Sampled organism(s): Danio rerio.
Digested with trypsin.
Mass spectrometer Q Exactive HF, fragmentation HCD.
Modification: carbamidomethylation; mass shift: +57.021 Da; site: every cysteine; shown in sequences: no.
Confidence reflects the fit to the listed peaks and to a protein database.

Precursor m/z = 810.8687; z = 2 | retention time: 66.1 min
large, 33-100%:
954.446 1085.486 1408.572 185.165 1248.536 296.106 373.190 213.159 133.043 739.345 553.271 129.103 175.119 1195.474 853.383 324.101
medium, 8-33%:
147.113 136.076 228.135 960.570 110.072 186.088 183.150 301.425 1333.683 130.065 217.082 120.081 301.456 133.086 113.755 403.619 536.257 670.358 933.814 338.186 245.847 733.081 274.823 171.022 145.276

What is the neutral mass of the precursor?
Taking the proton mass 1.00728 off the m/z and then multiplying by 2 gives 1619.723 Da.

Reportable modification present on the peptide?
Negative.

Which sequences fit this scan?
- LVCYMTNWSQYR (prob. 99%)

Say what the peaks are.
133.043 -> immonium C(cam) | 136.076 -> immonium Y | 175.119 -> y(1) | 185.165 -> a(2) | 213.159 -> b(2) | 296.106 -> internal CY-CO | 324.101 -> internal CY | 338.186 -> y(2) | 373.190 -> b(3) | 536.257 -> b(4) | 553.271 -> y(4) | 739.345 -> y(5) | 853.383 -> y(6) | 954.446 -> y(7) | 1085.486 -> y(8) | 1248.536 -> y(9) | 1408.572 -> y(10)

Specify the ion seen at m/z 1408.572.
mz=1408.572; ion=y(10); description=the last 10 residues (CYMTNWSQYR), charge 1+

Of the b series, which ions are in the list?
b2, b3 and b4.

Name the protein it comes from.
chitinase (chia.1, Q7ZVF1), residues 24 to 35.